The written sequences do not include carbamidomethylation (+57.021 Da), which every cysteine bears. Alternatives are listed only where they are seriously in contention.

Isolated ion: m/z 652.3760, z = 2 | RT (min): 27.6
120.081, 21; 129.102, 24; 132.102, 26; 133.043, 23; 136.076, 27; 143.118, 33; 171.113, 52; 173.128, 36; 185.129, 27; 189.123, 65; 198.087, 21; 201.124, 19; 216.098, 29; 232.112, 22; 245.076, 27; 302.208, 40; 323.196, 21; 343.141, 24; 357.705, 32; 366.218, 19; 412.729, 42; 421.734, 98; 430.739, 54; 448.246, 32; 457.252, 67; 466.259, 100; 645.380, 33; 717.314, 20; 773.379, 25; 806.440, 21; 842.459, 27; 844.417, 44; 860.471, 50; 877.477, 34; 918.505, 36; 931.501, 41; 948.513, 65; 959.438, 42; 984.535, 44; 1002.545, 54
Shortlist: unidentified
Measured neutral mass: 1302.737 Da

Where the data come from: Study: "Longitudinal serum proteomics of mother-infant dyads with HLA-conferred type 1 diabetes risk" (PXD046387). The sample was obtained from Homo sapiens. Conditions of this sample: material: cord blood serum; clinical group: HLA-conferred type 1 diabetes risk; time: birth. Proteins were proteolysed with trypsin. Acquired on Q Exactive HF with HCD.